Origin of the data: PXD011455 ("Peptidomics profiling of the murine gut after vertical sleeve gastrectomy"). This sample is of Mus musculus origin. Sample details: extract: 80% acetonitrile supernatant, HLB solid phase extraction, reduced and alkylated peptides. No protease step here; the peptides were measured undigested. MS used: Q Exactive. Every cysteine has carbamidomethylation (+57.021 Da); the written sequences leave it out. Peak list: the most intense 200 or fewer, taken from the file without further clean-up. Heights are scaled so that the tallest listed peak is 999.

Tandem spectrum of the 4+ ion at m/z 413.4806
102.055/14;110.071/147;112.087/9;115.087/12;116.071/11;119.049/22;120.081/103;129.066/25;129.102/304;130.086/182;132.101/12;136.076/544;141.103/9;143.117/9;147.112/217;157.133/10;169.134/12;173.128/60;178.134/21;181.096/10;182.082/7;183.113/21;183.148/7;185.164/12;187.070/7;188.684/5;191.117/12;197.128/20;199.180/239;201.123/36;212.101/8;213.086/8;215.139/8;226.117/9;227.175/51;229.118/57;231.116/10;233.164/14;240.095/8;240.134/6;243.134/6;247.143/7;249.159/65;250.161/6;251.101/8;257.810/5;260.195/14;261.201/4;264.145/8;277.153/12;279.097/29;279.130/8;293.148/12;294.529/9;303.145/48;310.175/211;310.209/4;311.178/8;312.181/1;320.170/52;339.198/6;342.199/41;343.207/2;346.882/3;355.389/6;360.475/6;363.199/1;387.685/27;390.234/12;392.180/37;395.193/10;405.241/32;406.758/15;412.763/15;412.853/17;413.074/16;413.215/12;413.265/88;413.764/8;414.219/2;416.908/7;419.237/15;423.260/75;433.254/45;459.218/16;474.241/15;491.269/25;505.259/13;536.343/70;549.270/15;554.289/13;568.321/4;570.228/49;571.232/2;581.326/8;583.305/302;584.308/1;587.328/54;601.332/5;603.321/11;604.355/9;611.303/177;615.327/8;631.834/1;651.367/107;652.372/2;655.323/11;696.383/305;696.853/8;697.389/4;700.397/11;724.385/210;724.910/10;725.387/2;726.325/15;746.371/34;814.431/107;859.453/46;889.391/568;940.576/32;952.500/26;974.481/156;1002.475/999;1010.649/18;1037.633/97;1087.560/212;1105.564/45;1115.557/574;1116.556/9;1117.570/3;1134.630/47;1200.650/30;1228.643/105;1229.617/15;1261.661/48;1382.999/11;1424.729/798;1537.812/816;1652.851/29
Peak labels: imm H at 110.071 | imm R-17 at 112.087 | y1-18 at 129.102 | y1-17 at 130.086 | imm Y at 136.076 | y1 at 147.112 | a2 at 199.180 | DI-28 internal at 201.123 | b2 at 227.175 | DI internal at 229.118 | LY-28 internal at 249.159 | LY-28 internal+i at 250.161 | YD-28 internal at 251.101 | LY internal at 277.153 | YD internal at 279.097 | y2-17 at 293.148 | y2 at 310.175 | y2+i at 311.178 | y2+2i at 312.181 | YR internal at 320.170 | b6-17^2 at 342.199 | b3 at 390.234 | YDI internal at 392.180 | b7^2 at 419.237 | y3 at 423.260 | LYR internal at 433.254 | YRPG internal at 474.241 | y4 at 536.343 | PGHYD internal at 570.228 | PGHYD internal+i at 571.232 | y5 at 651.367 | y5+i at 652.372 | y6 at 814.431 | y9-18 at 1087.560 | y9 at 1105.564 | b9 at 1115.557 | b9+i at 1116.556 | a10 at 1200.650 | b10 at 1228.643 | y10 at 1261.661 | y11 at 1424.729 | y12 at 1537.812
Putative IDs: {"LLYRPGHYDILYK": "near certain"}
Modifications: none | Mass error: +0.2 ppm | Intensity explained: 56% | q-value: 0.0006 | Protein match: Ubiquitin thioesterase OTUB1 (Otub1, Q7TQI3) | Location: 259-271 | Measured neutral mass: 1649.893 Da | Order not shown by the fragments: P5-H7